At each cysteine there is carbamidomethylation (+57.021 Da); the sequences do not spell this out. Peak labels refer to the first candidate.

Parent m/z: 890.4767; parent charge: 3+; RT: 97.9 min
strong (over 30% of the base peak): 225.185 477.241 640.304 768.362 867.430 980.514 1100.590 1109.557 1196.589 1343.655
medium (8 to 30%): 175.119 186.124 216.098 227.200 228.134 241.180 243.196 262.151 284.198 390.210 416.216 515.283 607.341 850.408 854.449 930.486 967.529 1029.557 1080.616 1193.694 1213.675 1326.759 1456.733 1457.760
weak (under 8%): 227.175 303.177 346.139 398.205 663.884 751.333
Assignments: y1 at 175.119, y2 at 262.151, y3 at 390.210, y4 at 477.241, y5 at 640.304, y6 at 768.362, y7 at 867.430, y8 at 980.514, y9 at 1109.557, y10 at 1196.589, y11 at 1343.655, y12 at 1456.733, b2 at 186.124, b4 at 416.216, b5 at 515.283, b9 at 930.486, b10 at 1029.557, b11 at 1100.590, b12 at 1213.675, b12++ at 607.341, b13 at 1326.759, b13++ at 663.884, y6-NH3 at 751.333, y7-NH3 at 850.408, b4-H2O at 398.205, internal SQ at 216.098, internal LL at 227.175, internal VQ at 228.134, internal IVA at 284.198
ID: GKTEVSQSIVALLFSEIVQYSQSR [0.99]
Chemical formula: C118H193N31O39
Share of listed intensity explained: 78%
Bonds covered: 18 of 23
Protein: Trafficking protein particle complex subunit 5 (Trs31, Q7K2Q8)
Location: 26-49
Protein's organism: Drosophila melanogaster

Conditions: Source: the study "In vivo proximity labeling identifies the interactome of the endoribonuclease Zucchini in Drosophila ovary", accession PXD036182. The origin of the sample is Drosophila melanogaster. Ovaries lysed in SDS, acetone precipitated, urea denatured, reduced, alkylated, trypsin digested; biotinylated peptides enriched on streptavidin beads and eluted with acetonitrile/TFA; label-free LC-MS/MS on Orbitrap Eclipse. Recorded for this sample: material: ovary; genotype: transgenic Zucchini-TurboID; treatment: bait: Zucchini-TurboID; extract: streptavidin-enriched biotinylated peptides. The proteins had been digested by trypsin. Spectra were recorded on Orbitrap Eclipse using HCD fragmentation.